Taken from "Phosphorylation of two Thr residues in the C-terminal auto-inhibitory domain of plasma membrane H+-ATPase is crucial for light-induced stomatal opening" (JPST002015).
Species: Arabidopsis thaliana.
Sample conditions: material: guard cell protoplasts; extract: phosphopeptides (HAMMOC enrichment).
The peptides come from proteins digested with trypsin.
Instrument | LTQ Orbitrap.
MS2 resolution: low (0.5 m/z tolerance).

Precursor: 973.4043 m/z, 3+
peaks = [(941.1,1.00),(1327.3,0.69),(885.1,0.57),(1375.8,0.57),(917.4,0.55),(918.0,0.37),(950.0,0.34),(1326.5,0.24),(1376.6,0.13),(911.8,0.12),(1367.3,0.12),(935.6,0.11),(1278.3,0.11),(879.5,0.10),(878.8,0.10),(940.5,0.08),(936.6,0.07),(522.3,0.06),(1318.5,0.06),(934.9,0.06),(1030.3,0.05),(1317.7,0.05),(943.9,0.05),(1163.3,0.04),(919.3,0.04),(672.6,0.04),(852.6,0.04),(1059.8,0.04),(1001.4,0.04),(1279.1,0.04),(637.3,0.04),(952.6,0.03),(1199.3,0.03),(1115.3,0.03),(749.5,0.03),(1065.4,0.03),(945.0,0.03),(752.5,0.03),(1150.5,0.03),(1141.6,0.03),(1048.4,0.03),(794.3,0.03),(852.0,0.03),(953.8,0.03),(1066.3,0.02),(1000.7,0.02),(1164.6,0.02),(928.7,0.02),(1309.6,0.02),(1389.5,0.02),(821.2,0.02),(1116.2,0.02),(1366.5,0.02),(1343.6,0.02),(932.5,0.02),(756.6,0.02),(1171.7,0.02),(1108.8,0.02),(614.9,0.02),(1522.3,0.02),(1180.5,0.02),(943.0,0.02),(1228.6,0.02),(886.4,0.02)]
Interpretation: APPPVQIVDINHDDEDDES[Phospho]DDEFAR
Confidence: 99%
Chemical formula: C119H177N32O52P
Backbone bonds with an ion: 12 of 24
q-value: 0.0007
Peak assignments:
prec-H3PO4 3+ 941.1
y22 2+ 1327.3
y22 3+ 885.1
y23 2+ 1375.8
b9 917.4
y24 3+ 950.0
y23-H3PO4 2+ 1326.5
y23-NH3 3+ or y23-H2O 3+ 911.8
b17 2+ or y15-H2O 2+ 935.6
y10 1278.3
b16 2+ or y14-H2O 2+ 878.8
y4 522.3
y9 1163.3
y7 919.3
y16 2+ 1001.4
y5 637.3
y9-H3PO4 1065.4
b20 2+ 1141.6
y8 1048.4
y9-H3PO4 13C 1066.3
y11-H3PO4 1309.6
y11-H2O 1389.5
b14 2+ 756.6
y12 1522.3